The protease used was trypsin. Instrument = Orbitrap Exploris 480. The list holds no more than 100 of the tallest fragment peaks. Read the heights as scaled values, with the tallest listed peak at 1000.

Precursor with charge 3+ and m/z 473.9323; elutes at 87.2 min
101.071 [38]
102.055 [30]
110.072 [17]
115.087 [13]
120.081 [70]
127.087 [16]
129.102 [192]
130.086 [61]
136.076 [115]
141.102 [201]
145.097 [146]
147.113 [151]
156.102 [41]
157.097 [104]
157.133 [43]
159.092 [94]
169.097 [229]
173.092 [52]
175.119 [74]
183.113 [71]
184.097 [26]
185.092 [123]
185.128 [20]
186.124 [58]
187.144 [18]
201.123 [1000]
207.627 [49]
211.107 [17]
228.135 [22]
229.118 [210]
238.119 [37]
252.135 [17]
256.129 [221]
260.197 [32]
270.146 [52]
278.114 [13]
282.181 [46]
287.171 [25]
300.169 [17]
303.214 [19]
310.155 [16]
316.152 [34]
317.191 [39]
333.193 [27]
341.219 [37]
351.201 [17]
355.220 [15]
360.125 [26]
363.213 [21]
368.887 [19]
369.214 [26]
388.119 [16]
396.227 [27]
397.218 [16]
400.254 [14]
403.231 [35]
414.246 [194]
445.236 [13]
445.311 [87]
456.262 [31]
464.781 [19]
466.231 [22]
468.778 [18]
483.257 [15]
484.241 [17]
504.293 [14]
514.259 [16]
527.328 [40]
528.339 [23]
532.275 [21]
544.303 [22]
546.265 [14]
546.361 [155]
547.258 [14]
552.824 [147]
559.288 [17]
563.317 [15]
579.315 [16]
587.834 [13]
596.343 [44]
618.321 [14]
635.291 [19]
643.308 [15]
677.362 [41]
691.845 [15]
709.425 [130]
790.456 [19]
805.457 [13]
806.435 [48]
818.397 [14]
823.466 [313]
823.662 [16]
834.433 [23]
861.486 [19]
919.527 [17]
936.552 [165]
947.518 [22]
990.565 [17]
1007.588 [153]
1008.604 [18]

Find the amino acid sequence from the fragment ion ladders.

For precursor m/z 473.9323 and charge 3+: neutral mass 1418.775 Da.

We read the y series from the C-terminus, starting from water plus a proton (19.018):
y1 147.113: +128.095 = K
y2 260.197: +113.084 = L/I
y3 445.311: +185.114 = K(+57.02)
y4 546.361: +101.050 = T
y5 709.425: +163.064 = Y
y6 823.466: +114.041 = N
y7 936.552: +113.086 = L/I
y8 1007.588: +71.036 = A
From the last y ion up to MH+: 412.19 = a gap that this step does not resolve

b series | from N-terminus | start H+ (1.007):
b2 229.118: +228.111 = a gap that fits D + L/I, or E + V, or M + P (order open)
b3 316.152: +87.034 = S
b5 484.241: +168.089 = a gap that fits A + P (order open)

Across the two ladders, b 316.152 to the complement of y 1007.588: 97.05 = P

Combined: <228.111>SPALNYTK[Carbamidomethyl]LK. These steps give only the mass of each gap. L is written for L/I.

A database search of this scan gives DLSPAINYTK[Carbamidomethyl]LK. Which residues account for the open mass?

228.111 = DL (calculated 228.111)
Calculated mass 1418.777 Da; observed 1418.775 Da.

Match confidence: fairly confident
Peak labels: {"y1-18": 129.10, "y1-17": 130.09, "immonium Y": 136.08, "PA-28 internal": 141.10, "y1": 147.11, "SP-28 internal": 157.10, "AI-28 internal": 157.13, "PA internal": 169.10, "SP internal": 185.09, "AI internal": 185.13, "a2": 201.12, "b2-18": 211.11, "IN internal": 228.14, "b2": 229.12, "SPA-18 internal": 238.12, "SPA internal": 256.13, "y2": 260.20, "NY internal": 278.11, "PAI internal": 282.18, "TK[Carbamidomethyl] internal": 287.17, "b3": 316.15, "y5^2+": 355.22, "y9^3+": 368.89, "LSPA internal": 369.21, "PAIN internal": 396.23, "TK[Carbamidomethyl]L internal": 400.25, "y6-18^2+": 403.23, "y3": 445.31, "b5-18": 466.23, "y7^2+": 468.78, "b5": 484.24, "y8^2+": 504.29, "y4": 546.36, "y9^2+": 552.82, "PAINY internal": 559.29, "YTK[Carbamidomethyl]L internal": 563.32, "b6-18": 579.32, "y10^2+": 596.34, "y5": 709.43, "y6-18": 805.46, "y6-17": 806.44, "y6": 823.47, "y7-17": 919.53, "y7": 936.55, "y8-17": 990.57, "y8": 1007.59}